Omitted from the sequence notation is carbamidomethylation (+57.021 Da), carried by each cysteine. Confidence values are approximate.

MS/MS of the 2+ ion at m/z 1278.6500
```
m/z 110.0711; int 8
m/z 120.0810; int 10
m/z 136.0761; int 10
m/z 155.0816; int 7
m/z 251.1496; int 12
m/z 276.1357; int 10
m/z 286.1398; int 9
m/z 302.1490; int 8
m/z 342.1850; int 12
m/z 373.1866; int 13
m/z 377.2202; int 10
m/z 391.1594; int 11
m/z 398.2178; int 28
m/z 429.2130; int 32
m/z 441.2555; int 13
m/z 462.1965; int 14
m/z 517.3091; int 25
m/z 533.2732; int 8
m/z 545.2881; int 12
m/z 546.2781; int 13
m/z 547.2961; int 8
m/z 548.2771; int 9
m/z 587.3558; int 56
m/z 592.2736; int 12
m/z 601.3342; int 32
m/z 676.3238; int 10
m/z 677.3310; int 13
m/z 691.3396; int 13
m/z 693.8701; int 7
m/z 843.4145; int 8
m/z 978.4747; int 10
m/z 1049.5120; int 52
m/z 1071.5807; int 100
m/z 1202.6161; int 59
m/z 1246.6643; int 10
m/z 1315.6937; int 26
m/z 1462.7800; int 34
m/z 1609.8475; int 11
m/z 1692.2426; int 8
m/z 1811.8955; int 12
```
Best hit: FQDAVLANSFFIMPATVADATAVR selected as M+1
How sure: about even, 60%
Other possibilities: FQDAVLAN[+0.9840]SFFIMPATVADATAVR (less likely, 25%)
The 1 Da shift has two readings: isotope or deamidation.
Protein's organism: Homo sapiens
Precursor neutral mass: 2555.285 Da (M+1 peak)
Peak assignments, assuming the first: 120.0810 = imm(F); 276.1357 = b(2); 286.1398 = int. DAV; 342.1850 = int. IMP; 391.1594 = b(3); 462.1965 = b(4); 517.3091 = y(5); 1071.5807 = y(11); 1202.6161 = y(12); 1315.6937 = y(13); 1462.7800 = y(14); 1609.8475 = y(15)

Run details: Taxon: Homo sapiens. Protease: trypsin. Peptides were fragmented with HCD.